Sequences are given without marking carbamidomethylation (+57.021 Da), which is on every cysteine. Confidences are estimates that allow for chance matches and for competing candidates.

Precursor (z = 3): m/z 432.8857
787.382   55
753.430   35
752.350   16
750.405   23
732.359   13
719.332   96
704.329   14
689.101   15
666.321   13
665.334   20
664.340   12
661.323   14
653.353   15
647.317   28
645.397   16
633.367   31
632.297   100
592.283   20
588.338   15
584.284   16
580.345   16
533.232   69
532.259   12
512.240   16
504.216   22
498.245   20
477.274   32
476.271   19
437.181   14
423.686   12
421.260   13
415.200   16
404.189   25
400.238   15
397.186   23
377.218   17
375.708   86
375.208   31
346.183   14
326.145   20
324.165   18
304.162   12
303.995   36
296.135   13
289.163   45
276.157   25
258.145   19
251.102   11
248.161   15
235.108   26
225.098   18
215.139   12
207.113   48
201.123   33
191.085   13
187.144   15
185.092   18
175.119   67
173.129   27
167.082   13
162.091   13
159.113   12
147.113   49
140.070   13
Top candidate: LTSHAPGLEDEK
Estimated probability: 0.90
Next best: none found
Chemical formula: C55H89N15O21 | Precursor mass error: -0.4 ppm | Backbone bonds with an ion: 8 of 11 | Observed mass: 1295.635 Da | Order taken from the database: H4-A5, L8-D10
Fragment ions:
* 147.113 = y1
* 187.144 = a2
* 215.139 = b2
* 258.145 = y2-18
* 276.157 = y2
* 304.162 = b6^2
* 498.245 = y9^2
* 592.283 = y11^2
* 664.340 = b7
* 787.382 = y7

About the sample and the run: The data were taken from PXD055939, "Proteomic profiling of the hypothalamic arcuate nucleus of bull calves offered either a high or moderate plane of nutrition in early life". The biological source of the sample is Bos taurus. The sample: material: hypothalamic arcuate nucleus. Protein digestion was performed with trypsin. For these measurements the instrument was Q Exactive HF and fragmentation was done by HCD.